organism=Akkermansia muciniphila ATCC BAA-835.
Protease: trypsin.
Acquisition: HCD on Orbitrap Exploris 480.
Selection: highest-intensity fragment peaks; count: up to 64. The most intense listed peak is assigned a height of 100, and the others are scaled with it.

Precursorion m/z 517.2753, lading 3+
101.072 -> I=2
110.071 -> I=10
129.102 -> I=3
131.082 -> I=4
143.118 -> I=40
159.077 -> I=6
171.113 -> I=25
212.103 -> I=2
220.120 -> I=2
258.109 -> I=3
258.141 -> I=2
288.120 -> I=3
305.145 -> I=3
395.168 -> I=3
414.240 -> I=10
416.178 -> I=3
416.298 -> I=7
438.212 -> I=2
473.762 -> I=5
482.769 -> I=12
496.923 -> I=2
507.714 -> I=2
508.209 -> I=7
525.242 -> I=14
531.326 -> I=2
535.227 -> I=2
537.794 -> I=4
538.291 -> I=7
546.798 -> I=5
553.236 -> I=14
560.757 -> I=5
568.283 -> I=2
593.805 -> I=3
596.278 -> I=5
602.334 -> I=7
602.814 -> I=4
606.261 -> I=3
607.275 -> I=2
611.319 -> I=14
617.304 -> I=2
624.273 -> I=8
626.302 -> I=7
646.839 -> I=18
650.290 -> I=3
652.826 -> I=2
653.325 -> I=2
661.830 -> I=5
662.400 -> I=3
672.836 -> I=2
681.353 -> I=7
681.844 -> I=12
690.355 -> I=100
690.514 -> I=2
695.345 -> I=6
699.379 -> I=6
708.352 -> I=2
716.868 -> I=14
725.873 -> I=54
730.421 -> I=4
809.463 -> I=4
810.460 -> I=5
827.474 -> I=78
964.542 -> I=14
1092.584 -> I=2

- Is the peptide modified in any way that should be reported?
  No reportable modification.

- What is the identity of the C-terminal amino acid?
  Lysine, symbol K.

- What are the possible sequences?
  VASAEQHPQADRLK
Confidence: very strong, 99%

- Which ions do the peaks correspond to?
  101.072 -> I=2 imm Q
110.071 -> I=10 imm H
129.102 -> I=3 y1-H2O
131.082 -> I=4 int AS-CO
143.118 -> I=40 a2
159.077 -> I=6 int AS
171.113 -> I=25 b2
212.103 -> I=2 ?
220.120 -> I=2 ?
258.109 -> I=3 int EQ
258.141 -> I=2 ?
288.120 -> I=3 int SAE
305.145 -> I=3 ?
395.168 -> I=3 int EQH
414.240 -> I=10 y7(2+)
416.178 -> I=3 int SAEQ
416.298 -> I=7 y3
438.212 -> I=2 ?
473.762 -> I=5 y8-H2O(2+)
482.769 -> I=12 y8(2+)
496.923 -> I=2 ?
507.714 -> I=2 ?
508.209 -> I=7 ?
525.242 -> I=14 ?
531.326 -> I=2 y4
535.227 -> I=2 ?
537.794 -> I=4 y9-H2O(2+)
538.291 -> I=7 ?
546.798 -> I=5 y9(2+)
553.236 -> I=14 ?
560.757 -> I=5 ?
568.283 -> I=2 int PQADR
593.805 -> I=3 ?
596.278 -> I=5 ?
602.334 -> I=7 ?
602.814 -> I=4 ?
606.261 -> I=3 ?
607.275 -> I=2 ?
611.319 -> I=14 y10(2+)
617.304 -> I=2 ?
624.273 -> I=8 ?
626.302 -> I=7 ?
646.839 -> I=18 y11(2+)
650.290 -> I=3 ?
652.826 -> I=2 ?
653.325 -> I=2 ?
661.830 -> I=5 ?
662.400 -> I=3 ?
672.836 -> I=2 ?
681.353 -> I=7 y12-H2O(2+)
681.844 -> I=12 y12-NH3(2+)
690.355 -> I=100 y12(2+)
690.514 -> I=2 ?
695.345 -> I=6 ?
699.379 -> I=6 ?
708.352 -> I=2 ?
716.868 -> I=14 y13-H2O(2+)
725.873 -> I=54 y13(2+)
730.421 -> I=4 y6
809.463 -> I=4 y7-H2O
810.460 -> I=5 ?
827.474 -> I=78 y7
964.542 -> I=14 ?
1092.584 -> I=2 y9

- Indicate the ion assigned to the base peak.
  m/z 690.355 corresponds to y12(2+), i.e. the last 12 residues (SAEQHPQADRLK), charge 2+.